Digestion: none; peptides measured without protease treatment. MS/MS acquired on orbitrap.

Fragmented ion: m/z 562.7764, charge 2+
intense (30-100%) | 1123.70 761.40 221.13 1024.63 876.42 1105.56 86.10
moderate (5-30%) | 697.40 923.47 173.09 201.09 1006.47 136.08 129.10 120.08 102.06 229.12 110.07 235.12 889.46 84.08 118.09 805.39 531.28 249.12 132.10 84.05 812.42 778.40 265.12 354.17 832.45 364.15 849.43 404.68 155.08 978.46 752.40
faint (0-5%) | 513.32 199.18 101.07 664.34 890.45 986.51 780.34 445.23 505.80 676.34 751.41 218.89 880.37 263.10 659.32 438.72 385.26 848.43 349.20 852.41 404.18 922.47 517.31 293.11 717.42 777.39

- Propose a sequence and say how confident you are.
  1. TFDPM(+15.99)TRQI	99%

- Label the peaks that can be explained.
  84.05 (imm. Q-NH3) | 86.10 (imm. L/I) | 101.07 (imm. Q) | 120.08 (imm. F) | 132.10 (y1) | 221.13 (a2) | 249.12 (b2) | 364.15 (b3) | 438.72 (y7++) | 517.31 (y4) | 664.34 (y5) | 697.40 (y6-CH4SO) | 761.40 (y6) | 1006.47 (y8-NH3)

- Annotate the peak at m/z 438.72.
  m/z 438.72 represents y7++, namely the last 7 residues (DPMTRQI), charge 2+.

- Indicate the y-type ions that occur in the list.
  y1, y4, y5, y6 and y7.